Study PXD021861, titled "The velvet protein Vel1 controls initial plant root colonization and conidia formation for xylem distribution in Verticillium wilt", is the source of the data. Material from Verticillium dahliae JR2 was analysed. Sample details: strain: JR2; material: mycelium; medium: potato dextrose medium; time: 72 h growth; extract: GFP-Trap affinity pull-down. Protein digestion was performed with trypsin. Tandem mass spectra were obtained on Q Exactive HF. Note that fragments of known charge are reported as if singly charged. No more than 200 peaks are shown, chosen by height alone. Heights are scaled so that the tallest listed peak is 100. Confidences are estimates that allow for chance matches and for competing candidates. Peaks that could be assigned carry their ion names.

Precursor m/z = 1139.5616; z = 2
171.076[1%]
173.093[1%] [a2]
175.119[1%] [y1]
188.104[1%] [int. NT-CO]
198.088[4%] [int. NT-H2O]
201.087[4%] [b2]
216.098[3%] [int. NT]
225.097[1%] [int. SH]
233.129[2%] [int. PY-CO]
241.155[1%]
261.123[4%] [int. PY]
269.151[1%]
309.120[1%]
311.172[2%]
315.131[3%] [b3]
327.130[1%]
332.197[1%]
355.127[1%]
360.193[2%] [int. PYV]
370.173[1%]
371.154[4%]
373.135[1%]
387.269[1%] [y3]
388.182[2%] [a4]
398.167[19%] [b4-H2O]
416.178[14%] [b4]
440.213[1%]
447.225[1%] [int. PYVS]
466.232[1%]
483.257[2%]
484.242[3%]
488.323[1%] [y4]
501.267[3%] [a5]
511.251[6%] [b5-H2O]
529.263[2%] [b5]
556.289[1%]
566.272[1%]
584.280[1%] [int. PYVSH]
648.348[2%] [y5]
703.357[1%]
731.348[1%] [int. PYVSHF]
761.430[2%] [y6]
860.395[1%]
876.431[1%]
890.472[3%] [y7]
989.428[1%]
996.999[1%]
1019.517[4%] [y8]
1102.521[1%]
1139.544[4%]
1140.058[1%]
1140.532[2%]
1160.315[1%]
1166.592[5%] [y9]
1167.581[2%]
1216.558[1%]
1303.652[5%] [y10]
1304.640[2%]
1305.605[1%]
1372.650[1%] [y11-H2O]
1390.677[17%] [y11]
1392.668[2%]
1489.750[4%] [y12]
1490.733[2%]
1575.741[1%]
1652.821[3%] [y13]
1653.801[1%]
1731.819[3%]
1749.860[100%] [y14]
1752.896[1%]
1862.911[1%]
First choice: AENTIPYVSHFEEIC(cam)TLVR
Estimated probability: 99%
Alternative assignments: none close
Formula: C101H156N26O32S
Matched intensity: 83%
Bonds covered: 16 of 18
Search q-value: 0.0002
Protein match: Pyruvate kinase (BJF96_g1219, A0A2J8CF38)
Species: Verticillium dahliae
Observed mass: 2277.109 Da
Order taken from the database: A1-E2, L17-V18